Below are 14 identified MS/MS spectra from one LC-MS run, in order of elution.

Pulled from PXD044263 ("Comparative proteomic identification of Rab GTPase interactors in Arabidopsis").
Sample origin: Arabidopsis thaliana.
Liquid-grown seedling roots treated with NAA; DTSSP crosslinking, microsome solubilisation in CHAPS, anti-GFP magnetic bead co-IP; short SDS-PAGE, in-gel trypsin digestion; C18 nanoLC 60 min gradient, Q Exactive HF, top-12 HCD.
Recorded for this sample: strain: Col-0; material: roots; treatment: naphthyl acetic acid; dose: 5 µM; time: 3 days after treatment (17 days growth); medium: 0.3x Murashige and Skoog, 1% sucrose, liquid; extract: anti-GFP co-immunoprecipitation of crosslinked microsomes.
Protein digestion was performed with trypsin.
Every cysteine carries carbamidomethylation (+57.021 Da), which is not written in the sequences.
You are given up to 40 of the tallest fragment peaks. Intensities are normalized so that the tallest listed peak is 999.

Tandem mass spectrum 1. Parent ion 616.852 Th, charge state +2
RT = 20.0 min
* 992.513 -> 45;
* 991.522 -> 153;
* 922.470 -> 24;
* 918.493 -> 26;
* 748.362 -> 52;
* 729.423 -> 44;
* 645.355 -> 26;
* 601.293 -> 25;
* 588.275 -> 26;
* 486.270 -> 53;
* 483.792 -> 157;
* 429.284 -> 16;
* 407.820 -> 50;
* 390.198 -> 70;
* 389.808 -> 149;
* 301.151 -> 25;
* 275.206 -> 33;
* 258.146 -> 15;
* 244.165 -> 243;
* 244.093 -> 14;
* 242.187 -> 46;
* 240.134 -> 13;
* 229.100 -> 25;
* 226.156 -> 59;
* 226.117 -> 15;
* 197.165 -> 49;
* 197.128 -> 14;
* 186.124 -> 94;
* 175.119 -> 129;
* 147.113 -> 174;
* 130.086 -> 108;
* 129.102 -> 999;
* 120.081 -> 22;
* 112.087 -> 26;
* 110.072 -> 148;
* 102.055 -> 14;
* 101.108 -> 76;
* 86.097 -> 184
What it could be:
#1 KIFDGKDGKPK | 0.99
Calculated mass: 1231.6925 Da
Backbone bonds with an ion: 5 of 10
Peak assignments: {"imm(L/I)": 86.097, "a1": 101.108, "imm(F)": 120.081, "y1-H2O": 129.102, "y1-NH3": 130.086, "y1": 147.113, "y2-H2O": 226.156, "b2": 242.187, "y2": 244.165, "DGK internal": 301.151, "y4": 429.284, "b4-H2O": 486.270, "y7": 729.423, "y9": 991.522}

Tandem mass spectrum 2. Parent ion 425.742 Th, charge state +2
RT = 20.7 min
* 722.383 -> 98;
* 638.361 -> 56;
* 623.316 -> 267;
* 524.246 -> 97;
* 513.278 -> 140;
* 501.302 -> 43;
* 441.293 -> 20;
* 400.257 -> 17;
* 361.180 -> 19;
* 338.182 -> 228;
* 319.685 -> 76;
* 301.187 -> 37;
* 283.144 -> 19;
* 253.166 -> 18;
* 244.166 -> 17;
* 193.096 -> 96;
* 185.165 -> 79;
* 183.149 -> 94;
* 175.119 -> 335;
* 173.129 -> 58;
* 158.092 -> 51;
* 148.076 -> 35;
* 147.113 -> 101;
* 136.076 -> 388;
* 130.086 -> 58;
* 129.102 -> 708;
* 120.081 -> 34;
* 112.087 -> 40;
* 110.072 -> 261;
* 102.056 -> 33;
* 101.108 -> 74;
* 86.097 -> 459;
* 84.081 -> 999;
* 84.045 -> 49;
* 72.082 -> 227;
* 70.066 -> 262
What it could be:
#1 KVVYADR | 0.99
Calculated mass: 849.4709 Da
Backbone bonds with an ion: 5 of 6
Peak assignments: {"imm(V)": 72.082, "imm(K-NH3)": 84.081, "a1": 101.108, "imm(R-NH3)": 112.087, "imm(Y)": 136.076, "y1-NH3": 158.092, "y1": 175.119, "y3": 361.180, "y4": 524.246, "y5": 623.316, "y6": 722.383}
Likely co-fragmented peptide: VIHTVGPK [z=2] - y1 147.113, y2 244.166, y3 301.187, y4 400.257, y5 501.302, y6 638.361

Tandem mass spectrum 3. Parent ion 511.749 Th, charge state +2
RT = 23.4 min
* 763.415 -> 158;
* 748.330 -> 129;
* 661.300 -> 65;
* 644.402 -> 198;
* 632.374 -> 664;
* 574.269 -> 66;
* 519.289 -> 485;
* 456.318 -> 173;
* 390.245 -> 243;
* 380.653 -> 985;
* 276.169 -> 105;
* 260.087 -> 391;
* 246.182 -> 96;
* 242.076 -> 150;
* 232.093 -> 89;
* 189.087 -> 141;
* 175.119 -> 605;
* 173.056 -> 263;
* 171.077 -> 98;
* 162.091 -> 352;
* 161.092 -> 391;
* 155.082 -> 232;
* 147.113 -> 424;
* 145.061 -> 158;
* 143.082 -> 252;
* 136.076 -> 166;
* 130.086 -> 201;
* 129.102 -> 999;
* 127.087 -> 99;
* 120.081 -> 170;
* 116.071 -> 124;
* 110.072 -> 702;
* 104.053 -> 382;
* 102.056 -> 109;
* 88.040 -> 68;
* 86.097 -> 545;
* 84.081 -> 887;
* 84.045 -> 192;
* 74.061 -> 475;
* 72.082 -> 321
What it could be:
#1 DGSMLESKR | 0.99
Calculated mass: 1021.4862 Da
Backbone bonds with an ion: 6 of 8
Protein match: Serine/threonine-protein kinase BSK7 (BSK7, F4I3M3)
Species: Arabidopsis thaliana
Peak assignments: {"imm(E-H2O)": 84.045, "imm(K-NH3)": 84.081, "imm(L/I)": 86.097, "a1": 88.040, "imm(E)": 102.056, "imm(M)": 104.053, "a2": 145.061, "b2": 173.056, "y1": 175.119, "a3": 232.093, "b3-H2O": 242.076, "b3": 260.087, "y3": 390.245, "y4": 519.289, "y5": 632.374, "y6": 763.415}

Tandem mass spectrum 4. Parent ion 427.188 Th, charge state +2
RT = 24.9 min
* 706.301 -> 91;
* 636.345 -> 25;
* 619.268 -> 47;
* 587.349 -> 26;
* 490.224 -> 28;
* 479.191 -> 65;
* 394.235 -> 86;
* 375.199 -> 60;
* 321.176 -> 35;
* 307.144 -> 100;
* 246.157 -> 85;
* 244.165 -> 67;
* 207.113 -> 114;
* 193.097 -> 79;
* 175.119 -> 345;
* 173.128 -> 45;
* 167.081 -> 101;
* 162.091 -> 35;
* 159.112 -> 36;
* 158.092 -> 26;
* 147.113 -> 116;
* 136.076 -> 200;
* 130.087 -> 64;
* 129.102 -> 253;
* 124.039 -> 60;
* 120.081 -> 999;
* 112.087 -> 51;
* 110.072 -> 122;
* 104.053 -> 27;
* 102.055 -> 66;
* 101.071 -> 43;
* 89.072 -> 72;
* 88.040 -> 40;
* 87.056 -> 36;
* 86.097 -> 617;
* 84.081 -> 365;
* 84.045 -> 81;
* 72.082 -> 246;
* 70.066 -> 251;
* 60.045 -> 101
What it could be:
#1 FSEDEAR | 0.99
Calculated mass: 852.3614 Da
Backbone bonds with an ion: 6 of 6
Peak assignments: {"imm(S)": 60.045, "imm(E-H2O)": 84.045, "imm(D)": 88.040, "imm(E)": 102.055, "imm(R-NH3)": 112.087, "imm(F)": 120.081, "y1-NH3": 158.092, "y1": 175.119, "a2": 207.113, "y2": 246.157, "y3": 375.199, "y4": 490.224, "y5": 619.268, "y6": 706.301}

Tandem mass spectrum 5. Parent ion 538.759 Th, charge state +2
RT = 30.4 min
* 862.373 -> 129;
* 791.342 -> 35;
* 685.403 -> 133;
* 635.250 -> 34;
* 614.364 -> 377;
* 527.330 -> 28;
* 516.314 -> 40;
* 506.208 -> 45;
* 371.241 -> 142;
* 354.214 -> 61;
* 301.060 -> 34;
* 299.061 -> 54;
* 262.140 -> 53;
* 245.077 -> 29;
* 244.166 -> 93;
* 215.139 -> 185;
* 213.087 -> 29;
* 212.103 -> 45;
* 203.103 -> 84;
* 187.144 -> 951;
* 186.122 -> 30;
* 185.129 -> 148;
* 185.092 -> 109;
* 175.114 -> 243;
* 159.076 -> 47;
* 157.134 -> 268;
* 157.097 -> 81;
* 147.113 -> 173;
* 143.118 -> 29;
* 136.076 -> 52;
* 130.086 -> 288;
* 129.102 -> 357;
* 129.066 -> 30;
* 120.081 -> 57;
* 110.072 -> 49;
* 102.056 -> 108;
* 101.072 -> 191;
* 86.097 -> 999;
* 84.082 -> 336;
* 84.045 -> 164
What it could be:
#1 TLAGVEDEDK | 0.99
Calculated mass: 1075.5033 Da
Backbone bonds with an ion: 6 of 9
Peak assignments: {"imm(E-H2O)": 84.045, "imm(K-NH3)": 84.082, "imm(L/I)": 86.097, "AG-CO internal": 101.072, "imm(E)": 102.056, "AG internal": 129.066, "y1-H2O": 129.102, "y1-NH3": 130.086, "y1": 147.113, "GV internal": 157.097, "LA-CO internal": 157.134, "LA internal": 185.129, "a2": 187.144, "b2": 215.139, "ED internal": 245.077, "y2": 262.140, "y4": 506.208, "y5": 635.250, "y7": 791.342, "y8": 862.373}

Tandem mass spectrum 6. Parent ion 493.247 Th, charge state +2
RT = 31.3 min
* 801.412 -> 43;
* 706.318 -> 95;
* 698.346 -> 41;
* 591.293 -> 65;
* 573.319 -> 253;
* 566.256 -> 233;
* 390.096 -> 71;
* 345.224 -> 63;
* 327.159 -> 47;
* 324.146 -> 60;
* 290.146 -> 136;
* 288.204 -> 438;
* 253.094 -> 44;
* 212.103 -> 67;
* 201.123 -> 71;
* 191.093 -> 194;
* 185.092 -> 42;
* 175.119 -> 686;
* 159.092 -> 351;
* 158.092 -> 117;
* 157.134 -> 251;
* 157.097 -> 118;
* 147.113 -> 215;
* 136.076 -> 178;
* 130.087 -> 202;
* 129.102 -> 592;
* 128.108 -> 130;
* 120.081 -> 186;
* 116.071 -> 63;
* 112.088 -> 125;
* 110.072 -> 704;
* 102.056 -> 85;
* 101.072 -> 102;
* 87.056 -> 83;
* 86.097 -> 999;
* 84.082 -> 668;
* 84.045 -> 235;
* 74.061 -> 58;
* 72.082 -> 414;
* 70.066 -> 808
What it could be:
#1 SPNNPMLGR | 0.95
Calculated mass: 984.4811 Da
Backbone bonds with an ion: 4 of 8
Peak assignments: {"imm(P)": 70.066, "imm(L/I)": 86.097, "imm(N)": 87.056, "imm(R-NH3)": 112.088, "a2": 157.097, "y1-NH3": 158.092, "y1": 175.119, "b2": 185.092, "y3": 345.224, "y5": 573.319, "y7": 801.412}

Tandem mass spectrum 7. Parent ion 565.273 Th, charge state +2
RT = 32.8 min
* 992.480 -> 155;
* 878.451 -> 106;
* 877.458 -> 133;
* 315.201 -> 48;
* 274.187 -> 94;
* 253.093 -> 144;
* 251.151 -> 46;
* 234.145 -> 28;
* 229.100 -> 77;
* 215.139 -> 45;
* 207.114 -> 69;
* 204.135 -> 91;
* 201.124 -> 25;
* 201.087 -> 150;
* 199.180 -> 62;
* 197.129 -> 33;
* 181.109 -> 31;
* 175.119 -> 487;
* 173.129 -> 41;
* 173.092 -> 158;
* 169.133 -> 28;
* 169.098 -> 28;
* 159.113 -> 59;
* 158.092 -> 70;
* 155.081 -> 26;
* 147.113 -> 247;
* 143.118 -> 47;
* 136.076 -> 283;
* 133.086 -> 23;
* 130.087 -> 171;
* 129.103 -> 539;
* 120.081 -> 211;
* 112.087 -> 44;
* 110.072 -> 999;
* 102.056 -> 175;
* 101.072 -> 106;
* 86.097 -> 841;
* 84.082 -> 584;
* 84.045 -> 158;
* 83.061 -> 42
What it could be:
#1 HDGGGGFVEVR | 0.90
Calculated mass: 1128.5312 Da
Backbone bonds with an ion: 4 of 10
Protein match: Vacuolar sorting protein 39 (VPS39, Q8L5Y0)
Species: Arabidopsis thaliana
Peak assignments: {"imm(E-H2O)": 84.045, "imm(E)": 102.056, "imm(H)": 110.072, "imm(R-NH3)": 112.087, "imm(F)": 120.081, "y1-NH3": 158.092, "y1": 175.119, "b2": 253.093, "y2": 274.187, "y9": 877.458, "y10": 992.480}

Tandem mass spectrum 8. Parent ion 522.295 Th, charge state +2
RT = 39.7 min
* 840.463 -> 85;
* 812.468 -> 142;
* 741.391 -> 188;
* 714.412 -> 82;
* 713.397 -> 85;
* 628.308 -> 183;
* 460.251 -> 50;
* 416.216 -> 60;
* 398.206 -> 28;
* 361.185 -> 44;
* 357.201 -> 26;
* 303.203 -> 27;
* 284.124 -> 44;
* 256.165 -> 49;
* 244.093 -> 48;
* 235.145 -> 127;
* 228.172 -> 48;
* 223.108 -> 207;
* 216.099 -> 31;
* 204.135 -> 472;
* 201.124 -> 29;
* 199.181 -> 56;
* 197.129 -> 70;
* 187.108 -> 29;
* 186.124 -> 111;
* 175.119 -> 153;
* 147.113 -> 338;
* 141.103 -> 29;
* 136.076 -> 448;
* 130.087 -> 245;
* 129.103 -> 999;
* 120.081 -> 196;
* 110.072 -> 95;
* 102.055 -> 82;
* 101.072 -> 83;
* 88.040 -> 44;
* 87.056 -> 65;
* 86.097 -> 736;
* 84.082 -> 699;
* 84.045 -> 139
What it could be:
#1 NELRDLVGK | 0.99
Calculated mass: 1042.5771 Da
Backbone bonds with an ion: 5 of 8
Peak assignments: {"imm(E-H2O)": 84.045, "imm(K-NH3)": 84.082, "imm(L/I)": 86.097, "a1": 87.056, "imm(D)": 88.040, "imm(E)": 102.055, "y1-H2O": 129.103, "y1-NH3": 130.087, "y1": 147.113, "y2-H2O": 186.124, "y2-NH3": 187.108, "y2": 204.135, "a2": 216.099, "b2": 244.093, "y3": 303.203, "b5": 628.308, "a6": 713.397, "b6": 741.391, "a7": 812.468, "b7": 840.463}

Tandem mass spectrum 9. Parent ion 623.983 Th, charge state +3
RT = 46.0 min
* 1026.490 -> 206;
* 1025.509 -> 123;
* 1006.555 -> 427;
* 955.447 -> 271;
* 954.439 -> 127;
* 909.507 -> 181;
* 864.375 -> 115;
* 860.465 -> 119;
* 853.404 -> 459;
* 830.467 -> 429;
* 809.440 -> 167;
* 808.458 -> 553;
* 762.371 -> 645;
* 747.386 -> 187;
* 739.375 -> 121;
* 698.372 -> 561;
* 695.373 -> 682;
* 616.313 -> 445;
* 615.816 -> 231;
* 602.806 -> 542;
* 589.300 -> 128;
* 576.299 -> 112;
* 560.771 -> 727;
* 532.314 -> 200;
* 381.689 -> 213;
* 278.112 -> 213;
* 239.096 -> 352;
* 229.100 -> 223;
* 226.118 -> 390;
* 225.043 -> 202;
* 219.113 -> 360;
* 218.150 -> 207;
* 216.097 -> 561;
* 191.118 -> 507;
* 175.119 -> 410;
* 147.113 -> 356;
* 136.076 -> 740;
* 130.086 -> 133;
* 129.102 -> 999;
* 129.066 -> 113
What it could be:
#1 TNNYEKNPTLYNSLAK | 0.99
Calculated mass: 1868.9268 Da
Backbone bonds with an ion: 8 of 15
Peak assignments: {"y1-H2O": 129.102, "y1-NH3": 130.086, "imm(Y)": 136.076, "y1": 147.113, "b2": 216.097, "y2": 218.150, "y5": 532.314, "PTLYN internal": 589.300, "y6": 695.373, "y7": 808.458, "b15-H2O(2+)": 853.404, "b7": 864.375, "y8": 909.507, "y9": 1006.555}

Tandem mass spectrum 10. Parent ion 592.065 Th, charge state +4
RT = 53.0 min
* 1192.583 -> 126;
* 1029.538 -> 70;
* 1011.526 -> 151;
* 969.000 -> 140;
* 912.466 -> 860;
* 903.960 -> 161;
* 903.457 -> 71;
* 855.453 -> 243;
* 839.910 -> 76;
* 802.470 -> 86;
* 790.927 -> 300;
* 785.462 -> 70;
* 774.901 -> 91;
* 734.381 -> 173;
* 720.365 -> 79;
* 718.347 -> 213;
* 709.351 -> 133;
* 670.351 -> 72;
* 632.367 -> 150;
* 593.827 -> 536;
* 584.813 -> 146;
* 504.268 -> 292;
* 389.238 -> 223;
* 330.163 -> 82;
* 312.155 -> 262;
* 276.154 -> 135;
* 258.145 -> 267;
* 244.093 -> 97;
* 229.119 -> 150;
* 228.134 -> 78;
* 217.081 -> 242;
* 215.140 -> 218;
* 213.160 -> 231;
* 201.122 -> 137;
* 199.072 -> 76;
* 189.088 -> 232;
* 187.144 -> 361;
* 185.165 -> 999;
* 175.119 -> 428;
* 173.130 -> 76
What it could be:
#1 VLDTINEIQERHDAVKDIEK | 0.99
Calculated mass: 2364.2285 Da
Backbone bonds with an ion: 12 of 19
Protein match: Syntaxin-121 (SYP121, Q9ZSD4)
Species: Arabidopsis thaliana
Peak assignments: {"a2": 185.165, "TI-CO internal": 187.144, "DT-CO internal": 189.088, "DT-H2O internal": 199.072, "LD-CO internal": 201.122, "b2": 213.160, "TI internal": 215.140, "DT internal": 217.081, "IN internal": 228.134, "LD internal": 229.119, "NE internal": 244.093, "y2-H2O": 258.145, "y2": 276.154, "y3": 389.238, "y4": 504.268, "y5": 632.367, "y11(2+)": 670.351, "y12(2+)": 734.381, "y13(2+)": 790.927, "y7": 802.470, "y14(2+)": 855.453, "y15-H2O(2+)": 903.457, "y15-NH3(2+)": 903.960, "y15(2+)": 912.466, "y16(2+)": 969.000}

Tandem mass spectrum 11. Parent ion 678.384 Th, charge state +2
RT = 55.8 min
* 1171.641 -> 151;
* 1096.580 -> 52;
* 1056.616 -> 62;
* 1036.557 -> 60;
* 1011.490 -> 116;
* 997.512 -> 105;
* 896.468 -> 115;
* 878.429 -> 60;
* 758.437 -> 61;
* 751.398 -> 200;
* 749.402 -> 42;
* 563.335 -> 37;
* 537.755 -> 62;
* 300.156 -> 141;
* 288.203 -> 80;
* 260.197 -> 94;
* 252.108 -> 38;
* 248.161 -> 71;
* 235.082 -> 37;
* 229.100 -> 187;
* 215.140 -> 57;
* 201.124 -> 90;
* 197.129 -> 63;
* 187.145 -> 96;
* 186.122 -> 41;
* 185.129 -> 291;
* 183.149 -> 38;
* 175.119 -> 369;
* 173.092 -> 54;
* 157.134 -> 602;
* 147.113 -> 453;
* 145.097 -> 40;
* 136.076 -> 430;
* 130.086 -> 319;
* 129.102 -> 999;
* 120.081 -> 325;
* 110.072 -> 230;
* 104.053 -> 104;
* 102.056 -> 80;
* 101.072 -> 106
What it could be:
#1 ALDANNLREVLK | 0.90
Calculated mass: 1354.7569 Da
Backbone bonds with an ion: 5 of 11
Peak assignments: {"imm(E)": 102.056, "y1-H2O": 129.102, "y1-NH3": 130.086, "y1": 147.113, "a2": 157.134, "b2": 185.129, "y2": 260.197, "b3": 300.156, "b9": 997.512, "y9": 1056.616, "b10": 1096.580, "y10": 1171.641}

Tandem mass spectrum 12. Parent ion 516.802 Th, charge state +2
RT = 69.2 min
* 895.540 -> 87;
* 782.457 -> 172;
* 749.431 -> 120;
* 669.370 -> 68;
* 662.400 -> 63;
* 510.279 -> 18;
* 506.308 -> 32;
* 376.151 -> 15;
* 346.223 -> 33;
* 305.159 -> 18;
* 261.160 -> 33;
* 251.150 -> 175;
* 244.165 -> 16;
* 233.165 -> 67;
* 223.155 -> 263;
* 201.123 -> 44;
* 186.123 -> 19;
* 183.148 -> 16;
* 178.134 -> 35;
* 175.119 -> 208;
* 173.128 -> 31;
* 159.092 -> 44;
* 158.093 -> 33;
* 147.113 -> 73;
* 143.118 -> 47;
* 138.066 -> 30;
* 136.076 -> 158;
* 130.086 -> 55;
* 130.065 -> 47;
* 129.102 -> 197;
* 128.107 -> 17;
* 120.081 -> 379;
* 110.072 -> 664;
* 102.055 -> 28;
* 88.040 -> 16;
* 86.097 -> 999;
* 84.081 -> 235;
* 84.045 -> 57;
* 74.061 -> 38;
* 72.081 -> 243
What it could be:
#1 HLISLFFR | 0.99
Calculated mass: 1031.5916 Da
Backbone bonds with an ion: 4 of 7
Peak assignments: {"imm(L/I)": 86.097, "imm(H)": 110.072, "imm(F)": 120.081, "y1-NH3": 158.093, "IS-CO internal": 173.128, "y1": 175.119, "IS internal": 201.123, "a2": 223.155, "LF-CO internal": 233.165, "b2": 251.150, "LF internal": 261.160, "y2-NH3": 305.159, "b3-H2O": 346.223, "y5": 669.370, "y6": 782.457, "y7": 895.540}

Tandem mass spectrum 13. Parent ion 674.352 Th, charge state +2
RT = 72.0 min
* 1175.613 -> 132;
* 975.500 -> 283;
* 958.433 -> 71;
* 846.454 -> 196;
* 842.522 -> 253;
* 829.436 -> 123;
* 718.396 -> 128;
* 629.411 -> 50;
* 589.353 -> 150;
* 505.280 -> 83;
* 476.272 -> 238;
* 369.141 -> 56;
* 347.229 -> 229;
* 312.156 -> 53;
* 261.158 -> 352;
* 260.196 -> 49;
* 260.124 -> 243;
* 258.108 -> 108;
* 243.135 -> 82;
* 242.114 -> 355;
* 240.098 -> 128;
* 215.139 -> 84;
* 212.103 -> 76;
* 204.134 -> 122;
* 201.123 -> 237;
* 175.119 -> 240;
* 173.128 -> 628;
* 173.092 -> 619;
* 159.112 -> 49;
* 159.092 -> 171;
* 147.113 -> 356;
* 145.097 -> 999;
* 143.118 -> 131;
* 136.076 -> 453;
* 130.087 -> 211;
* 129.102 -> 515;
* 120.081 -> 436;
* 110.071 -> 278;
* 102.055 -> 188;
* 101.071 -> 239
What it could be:
#1 TASLEQEIESLK | 0.99
Calculated mass: 1346.6929 Da
Backbone bonds with an ion: 10 of 11
Peak assignments: {"imm(Q)": 101.071, "imm(E)": 102.055, "y1-H2O": 129.102, "y1-NH3": 130.087, "a2": 145.097, "y1": 147.113, "b2": 173.092, "SL-CO internal": 173.128, "SL internal": 201.123, "LE-CO internal": 215.139, "EQ-H2O internal": 240.098, "b3-H2O": 242.114, "LE internal": 243.135, "EQ internal": 258.108, "b3": 260.124, "y2": 260.196, "y3": 347.229, "y4": 476.272, "y5": 589.353, "y6": 718.396, "y7-NH3": 829.436, "y7": 846.454, "y8": 975.500, "y10": 1175.613}

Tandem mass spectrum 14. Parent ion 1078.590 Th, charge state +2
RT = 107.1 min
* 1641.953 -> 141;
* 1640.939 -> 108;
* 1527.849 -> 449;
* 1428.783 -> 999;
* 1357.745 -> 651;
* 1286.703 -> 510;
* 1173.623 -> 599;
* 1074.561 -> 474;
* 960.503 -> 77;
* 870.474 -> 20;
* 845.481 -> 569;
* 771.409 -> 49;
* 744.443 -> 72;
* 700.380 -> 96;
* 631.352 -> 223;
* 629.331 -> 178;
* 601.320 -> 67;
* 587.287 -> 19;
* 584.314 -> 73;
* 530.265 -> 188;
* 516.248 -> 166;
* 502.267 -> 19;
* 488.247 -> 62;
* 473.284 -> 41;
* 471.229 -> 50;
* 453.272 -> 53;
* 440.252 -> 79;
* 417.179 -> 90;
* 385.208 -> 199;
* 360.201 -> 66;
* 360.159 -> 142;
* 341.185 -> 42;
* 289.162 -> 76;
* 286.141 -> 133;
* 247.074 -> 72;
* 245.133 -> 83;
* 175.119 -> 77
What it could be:
#1 VGLDMLVAALVNDTIGTLAGGR | 0.99
Calculated mass: 2155.1671 Da
Backbone bonds with an ion: 16 of 21
Peak assignments: {"y1": 175.119, "ML internal": 245.133, "DM internal": 247.074, "GLD internal": 286.141, "y3": 289.162, "LDM internal": 360.159, "y4": 360.201, "b4": 385.208, "GLDM internal": 417.179, "y5": 473.284, "b5": 516.248, "b6": 629.331, "y7": 631.352, "y8": 744.443, "y9": 845.481, "b9": 870.474, "y10": 960.503, "y11": 1074.561, "y12": 1173.623, "y13": 1286.703, "y14": 1357.745, "y15": 1428.783, "y16": 1527.849, "y17": 1640.939, "y17 13C": 1641.953}